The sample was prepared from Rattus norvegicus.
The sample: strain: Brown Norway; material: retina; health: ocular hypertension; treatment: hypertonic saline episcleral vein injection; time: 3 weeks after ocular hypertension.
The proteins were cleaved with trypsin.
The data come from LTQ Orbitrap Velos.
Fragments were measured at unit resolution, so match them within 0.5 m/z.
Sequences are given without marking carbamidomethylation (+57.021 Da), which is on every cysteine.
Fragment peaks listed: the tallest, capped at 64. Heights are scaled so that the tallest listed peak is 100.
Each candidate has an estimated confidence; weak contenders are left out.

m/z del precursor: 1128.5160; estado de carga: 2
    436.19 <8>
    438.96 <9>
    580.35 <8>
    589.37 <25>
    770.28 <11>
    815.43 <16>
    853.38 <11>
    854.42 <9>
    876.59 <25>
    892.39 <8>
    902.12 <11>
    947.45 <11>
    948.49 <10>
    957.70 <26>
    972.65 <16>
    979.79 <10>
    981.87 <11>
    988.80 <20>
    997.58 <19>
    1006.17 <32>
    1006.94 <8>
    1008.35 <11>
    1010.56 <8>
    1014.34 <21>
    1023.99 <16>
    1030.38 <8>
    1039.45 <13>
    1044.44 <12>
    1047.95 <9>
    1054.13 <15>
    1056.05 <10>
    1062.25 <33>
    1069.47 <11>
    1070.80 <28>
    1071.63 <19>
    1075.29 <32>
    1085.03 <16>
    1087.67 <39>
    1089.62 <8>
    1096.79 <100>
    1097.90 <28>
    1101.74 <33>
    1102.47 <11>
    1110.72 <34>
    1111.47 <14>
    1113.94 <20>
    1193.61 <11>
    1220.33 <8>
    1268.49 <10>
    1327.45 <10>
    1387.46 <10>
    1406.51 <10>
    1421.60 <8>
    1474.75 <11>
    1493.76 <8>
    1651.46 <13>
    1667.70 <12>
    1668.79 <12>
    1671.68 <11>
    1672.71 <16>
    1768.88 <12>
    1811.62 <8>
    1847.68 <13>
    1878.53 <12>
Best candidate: DVKEIYSHM[Oxidation]TCATDTQNVK (prob. 98%)
Molecular formula: C93H150N26O35S2
Monoisotopic mass: 2255.0198 Da
Intensity explained: 24%
Bonds covered: 8 of 18
Fragment annotation: 589.37 is y5, 876.59 is y8, 1421.60 is y12, 1671.68 is y14, 957.70 is y16^2, 972.65 is b8, 1667.70 is b14, 1768.88 is b15, 1006.17 is b17^2, 1062.25 is y18-H2O^2, 1101.74 is b9-H2O, 1102.47 is b9-NH3, 1668.79 is b14 M+1